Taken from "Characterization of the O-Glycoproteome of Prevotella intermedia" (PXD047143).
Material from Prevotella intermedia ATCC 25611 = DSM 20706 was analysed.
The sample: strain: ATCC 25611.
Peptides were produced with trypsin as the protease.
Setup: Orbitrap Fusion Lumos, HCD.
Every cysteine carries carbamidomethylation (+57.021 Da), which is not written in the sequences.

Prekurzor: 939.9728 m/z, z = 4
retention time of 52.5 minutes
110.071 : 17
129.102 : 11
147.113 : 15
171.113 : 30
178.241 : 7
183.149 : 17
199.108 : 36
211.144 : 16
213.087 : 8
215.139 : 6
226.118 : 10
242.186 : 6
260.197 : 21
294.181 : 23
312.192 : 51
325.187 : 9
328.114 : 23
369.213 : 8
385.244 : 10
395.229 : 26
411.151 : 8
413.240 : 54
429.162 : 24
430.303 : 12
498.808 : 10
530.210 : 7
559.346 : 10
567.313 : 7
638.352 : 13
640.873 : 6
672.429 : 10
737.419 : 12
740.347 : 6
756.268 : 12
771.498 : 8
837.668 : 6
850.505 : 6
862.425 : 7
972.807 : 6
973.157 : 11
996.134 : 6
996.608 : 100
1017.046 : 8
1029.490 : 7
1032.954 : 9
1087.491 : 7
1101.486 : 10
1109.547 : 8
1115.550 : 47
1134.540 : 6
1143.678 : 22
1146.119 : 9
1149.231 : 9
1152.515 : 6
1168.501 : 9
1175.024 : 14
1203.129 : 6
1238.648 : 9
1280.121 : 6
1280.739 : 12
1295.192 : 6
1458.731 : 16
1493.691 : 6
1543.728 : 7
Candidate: TPITPDDTPDDIADKEHILEMEHFPQVIEAVLK
Chance of being right: 0.99
Other possibilities: none found
Modifications: none
Calculated monoisotopic mass: 3755.8604 Da
Mass error: +0.4 ppm
Explained intensity: 79%
Protein match: Phosphoribosylglycinamide formyltransferase (purN, A0A246EX91)
Organism: Prevotella intermedia
Stretches of unproven order: T1-P2, P5-D7, T8-D11, D14-E16, H17-E22, P25-Q26, A30-V31
Peak annotations:
mz,ion
147.113,y1
260.197,y2
430.303,y4
559.346,y5
672.429,y6
771.498,y7
996.608,y9
498.808,y9++
1143.678,y10
1280.739,y11
640.873,y11++
1017.046,y17++
1203.129,y20++
1238.648,y21++
1295.192,y22++
1115.550,y29+++
1149.231,y30+++
199.108,b2
312.192,b3
413.240,b4
740.347,b7
1168.501,b11
1493.691,b26++
996.134,b26+++
129.102,y1-H2O
242.186,y2-H2O
294.181,b3-H2O
395.229,b4-H2O
171.113,a2
385.244,a4
183.149,int(PI-CO)
211.144,int(PI)
213.087,int(PD)
215.139,int(IT)
226.118,int(PQ)
325.187,int(PQV)
328.114,int(PDD)
429.162,int(TPDD)
567.313,int(PQVIE)
638.352,int(PQVIEA)
110.071,imm(H)